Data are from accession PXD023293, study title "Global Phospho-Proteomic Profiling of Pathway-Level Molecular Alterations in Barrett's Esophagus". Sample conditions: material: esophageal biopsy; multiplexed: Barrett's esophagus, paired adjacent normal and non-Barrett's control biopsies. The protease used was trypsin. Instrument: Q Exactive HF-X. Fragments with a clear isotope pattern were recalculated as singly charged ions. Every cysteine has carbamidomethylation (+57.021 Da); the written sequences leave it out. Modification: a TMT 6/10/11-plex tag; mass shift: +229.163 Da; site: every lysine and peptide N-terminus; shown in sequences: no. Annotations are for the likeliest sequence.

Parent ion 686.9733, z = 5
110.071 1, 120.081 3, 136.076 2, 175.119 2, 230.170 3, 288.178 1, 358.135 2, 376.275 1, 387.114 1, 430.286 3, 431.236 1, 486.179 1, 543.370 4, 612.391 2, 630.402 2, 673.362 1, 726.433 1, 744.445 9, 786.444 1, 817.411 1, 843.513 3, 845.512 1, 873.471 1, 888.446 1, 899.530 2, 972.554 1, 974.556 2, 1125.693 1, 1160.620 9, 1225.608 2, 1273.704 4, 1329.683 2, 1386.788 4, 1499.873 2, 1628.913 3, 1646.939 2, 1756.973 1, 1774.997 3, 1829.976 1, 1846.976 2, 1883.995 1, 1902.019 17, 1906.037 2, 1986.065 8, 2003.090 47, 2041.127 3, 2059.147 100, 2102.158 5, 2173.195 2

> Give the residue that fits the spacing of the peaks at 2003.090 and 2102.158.
The gap is 99.068, which matches valine (V), residue mass 99.068.

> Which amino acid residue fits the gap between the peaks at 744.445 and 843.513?
The gap comes to 99.068. The residue that fits is valine (V), residue mass 99.068.

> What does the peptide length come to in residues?
It contains 27 residues.

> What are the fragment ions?
175.119 y1; 1125.693 y8; 1646.939 y12; 1774.997 y13; 1906.037 y14; 2003.090 y15; 2102.158 y16; 2173.195 y17; 430.286 b2; 543.370 b3; 630.402 b4; 744.445 b5; 843.513 b6; 972.554 b7; 1329.683 b11; 1756.973 y13-H2O; 1986.065 y15-NH3; 612.391 b4-H2O; 726.433 b5-H2O; 358.135 GDNA internal; 110.071 imm(H); 230.170 whole tag

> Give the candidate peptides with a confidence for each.
SLLSNVEGDNAVPMQHNNRPTQPLKGR, 99%

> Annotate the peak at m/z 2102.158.
The m/z 2102.158 peak is y16, meaning the last 16 residues (VPMQHNNRPTQPLKGR), charge 1+.